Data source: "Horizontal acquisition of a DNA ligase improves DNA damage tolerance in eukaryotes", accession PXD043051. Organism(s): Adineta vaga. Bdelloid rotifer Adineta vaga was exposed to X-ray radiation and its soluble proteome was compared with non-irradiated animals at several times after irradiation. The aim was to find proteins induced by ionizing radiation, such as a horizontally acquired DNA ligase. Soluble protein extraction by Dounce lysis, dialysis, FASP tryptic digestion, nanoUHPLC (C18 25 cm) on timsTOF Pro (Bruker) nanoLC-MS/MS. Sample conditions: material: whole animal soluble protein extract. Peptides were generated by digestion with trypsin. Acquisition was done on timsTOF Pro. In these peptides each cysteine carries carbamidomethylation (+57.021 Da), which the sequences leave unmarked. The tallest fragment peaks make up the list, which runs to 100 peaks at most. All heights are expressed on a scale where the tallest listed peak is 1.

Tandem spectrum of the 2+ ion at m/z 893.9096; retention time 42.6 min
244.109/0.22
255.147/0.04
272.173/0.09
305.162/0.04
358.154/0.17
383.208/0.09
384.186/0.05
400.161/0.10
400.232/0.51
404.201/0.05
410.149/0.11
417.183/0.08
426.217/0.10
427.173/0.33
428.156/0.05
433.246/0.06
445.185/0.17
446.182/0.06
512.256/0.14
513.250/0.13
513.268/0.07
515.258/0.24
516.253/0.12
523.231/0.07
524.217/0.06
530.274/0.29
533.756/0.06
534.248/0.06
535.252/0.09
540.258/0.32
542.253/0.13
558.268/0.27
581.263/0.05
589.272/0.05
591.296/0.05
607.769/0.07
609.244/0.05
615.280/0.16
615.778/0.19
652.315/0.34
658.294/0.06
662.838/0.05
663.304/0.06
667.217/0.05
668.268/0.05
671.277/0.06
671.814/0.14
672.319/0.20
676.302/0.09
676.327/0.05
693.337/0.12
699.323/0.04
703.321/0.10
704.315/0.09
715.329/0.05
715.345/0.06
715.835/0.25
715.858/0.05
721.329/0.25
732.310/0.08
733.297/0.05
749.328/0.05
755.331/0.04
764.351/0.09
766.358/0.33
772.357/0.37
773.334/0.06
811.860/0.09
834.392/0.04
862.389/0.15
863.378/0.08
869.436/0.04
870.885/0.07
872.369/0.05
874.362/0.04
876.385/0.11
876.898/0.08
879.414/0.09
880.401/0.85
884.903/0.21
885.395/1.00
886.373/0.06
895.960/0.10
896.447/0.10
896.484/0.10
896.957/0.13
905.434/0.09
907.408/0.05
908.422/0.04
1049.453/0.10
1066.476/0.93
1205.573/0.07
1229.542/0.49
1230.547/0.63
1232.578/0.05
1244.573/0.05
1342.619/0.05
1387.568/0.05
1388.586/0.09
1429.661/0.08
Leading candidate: GWNSLYWNNHDQPR
Confidence: 99%
Monoisotopic mass: 1785.7972 Da; Mass error: +4.2 ppm; Cleavages seen: 11 of 13; Order not shown by the fragments: G1-W2, P13-R14
Peak assignments:
mz,ion
272.173,y2
400.232,y3
515.258,y4
652.315,y5
766.358,y6
880.401,y7
1066.476,y8
1229.542,y9
615.280,y9^2
1342.619,y10
671.814,y10^2
1429.661,y11
715.329,y11^2
772.357,y12^2
244.109,b2
358.154,b3
445.185,b4
558.268,b5
721.329,b6
907.408,b7
1387.568,b11
255.147,y2-17
383.208,y3-17
749.328,y6-17
862.389,y7-18
863.378,y7-17
1049.453,y8-17
663.304,y10-17^2
427.173,b4-18
428.156,b4-17
540.258,b5-18
703.321,b6-18
704.315,b6-17
530.274,a5
693.337,a6
879.414,a7
884.903,precursor-18^2
885.395,precursor-17^2
615.778,y9^2 M+1
672.319,y10^2 M+1
1230.547,y9 M+1